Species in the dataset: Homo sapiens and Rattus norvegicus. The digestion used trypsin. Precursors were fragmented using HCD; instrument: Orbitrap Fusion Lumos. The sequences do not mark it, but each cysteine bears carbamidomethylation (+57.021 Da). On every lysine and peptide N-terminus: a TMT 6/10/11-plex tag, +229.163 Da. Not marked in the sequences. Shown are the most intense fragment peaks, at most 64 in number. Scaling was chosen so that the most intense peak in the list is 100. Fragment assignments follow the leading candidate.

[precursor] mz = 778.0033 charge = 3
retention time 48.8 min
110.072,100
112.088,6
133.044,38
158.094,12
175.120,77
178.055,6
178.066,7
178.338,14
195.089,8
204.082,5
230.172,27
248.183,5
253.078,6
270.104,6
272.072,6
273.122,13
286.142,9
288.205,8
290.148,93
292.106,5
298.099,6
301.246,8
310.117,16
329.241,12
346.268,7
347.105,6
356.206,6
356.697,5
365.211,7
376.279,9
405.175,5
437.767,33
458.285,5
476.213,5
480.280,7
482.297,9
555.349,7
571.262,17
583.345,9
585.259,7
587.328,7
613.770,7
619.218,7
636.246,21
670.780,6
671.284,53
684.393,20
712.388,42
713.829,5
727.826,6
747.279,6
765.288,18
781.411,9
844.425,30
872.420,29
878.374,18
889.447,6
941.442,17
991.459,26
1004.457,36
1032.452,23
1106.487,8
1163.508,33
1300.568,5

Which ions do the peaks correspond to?
y1 +R at 175.120, y2 +D at 290.148, y3 +D at 405.175, y4 +A at 476.213, y5 +C at 636.246, y6 +E at 765.288, y7 +L at 878.374, y8 +L at 991.459, y9 +D at 1106.487, y10 +G at 1163.508, y11 +H at 1300.568, b1 +V at 329.241, b2 +H[Oxidation] at 482.297, b3 +T at 583.345, b4 +E at 712.388, b4^2 at 356.697, b5 +C at 872.420, b6 +C at 1032.452, b7^2 +H at 585.259, b8^2 +G at 613.770, b9^2 +D at 671.284, b10^2 +L at 727.826, y1-NH3 at 158.094, y2-NH3 at 273.122, y5-NH3 at 619.218, y6-H2O at 747.279, a1 at 301.246, a3 at 555.349, a4 at 684.393, a5 at 844.425, a6 at 1004.457, internal HG at 195.089, internal CH-CO at 270.104, internal GDL at 286.142, internal CH at 298.099, internal HGD at 310.117, internal CAD at 347.105, immonium H at 110.072, immonium R-NH3 at 112.088, immonium C(cam) at 133.044, whole tag at 230.172

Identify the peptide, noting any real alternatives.
* VH[Oxidation]TECCHGDLLECADDR - 0.90

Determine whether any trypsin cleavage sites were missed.
It has none.

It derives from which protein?
Albumin (ALB, P02768, Homo sapiens), residues 265 to 281.

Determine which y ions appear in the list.
y1, y2, y3, y4, y5, y6, y7, y8, y9, y10 and y11.